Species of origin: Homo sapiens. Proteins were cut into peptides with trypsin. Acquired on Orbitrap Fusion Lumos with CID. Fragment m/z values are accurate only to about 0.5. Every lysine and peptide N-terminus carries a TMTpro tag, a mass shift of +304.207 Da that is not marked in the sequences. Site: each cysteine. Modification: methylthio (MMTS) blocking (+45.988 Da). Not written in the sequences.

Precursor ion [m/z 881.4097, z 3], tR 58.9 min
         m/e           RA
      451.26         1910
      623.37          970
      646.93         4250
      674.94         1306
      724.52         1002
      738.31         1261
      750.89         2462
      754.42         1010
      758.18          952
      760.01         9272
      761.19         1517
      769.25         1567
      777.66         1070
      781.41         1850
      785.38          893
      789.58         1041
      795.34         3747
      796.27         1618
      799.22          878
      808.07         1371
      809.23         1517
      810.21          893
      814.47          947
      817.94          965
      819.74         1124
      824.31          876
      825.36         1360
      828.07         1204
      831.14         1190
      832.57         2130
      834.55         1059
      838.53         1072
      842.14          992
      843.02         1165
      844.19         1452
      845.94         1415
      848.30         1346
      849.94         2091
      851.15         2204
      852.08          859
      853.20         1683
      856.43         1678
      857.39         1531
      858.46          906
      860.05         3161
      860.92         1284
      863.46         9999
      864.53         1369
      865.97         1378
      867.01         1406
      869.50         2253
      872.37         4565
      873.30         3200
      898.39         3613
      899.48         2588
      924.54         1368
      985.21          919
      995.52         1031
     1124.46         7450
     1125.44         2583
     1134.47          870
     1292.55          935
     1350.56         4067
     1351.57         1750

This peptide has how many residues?
19 residues.

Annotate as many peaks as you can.
y1 +K at 451.26 | y3 +GD at 623.37 | y4 +D at 738.31 | y5 +G at 795.34 | y7 +AE at 995.52 | y10 +PEA at 1292.55 | y10²⁺ at 646.93 | y12²⁺ +PE at 760.01 | b4 at 769.25 | b5 +E at 898.39 | b7 +PE at 1124.46 | b9 +PE at 1350.56 | b10²⁺ +P at 724.52 | b13²⁺ +EAA at 860.05 | y13²⁺ or b12²⁺ at 824.31 | b14²⁺ or y6 at 924.54 | y5 isotope at 796.27 | b5 isotope at 899.48 | b7 isotope at 1125.44 | b9 isotope at 1351.57

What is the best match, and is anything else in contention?
SCVEEPEPEPEAAEGDGDK, 0.99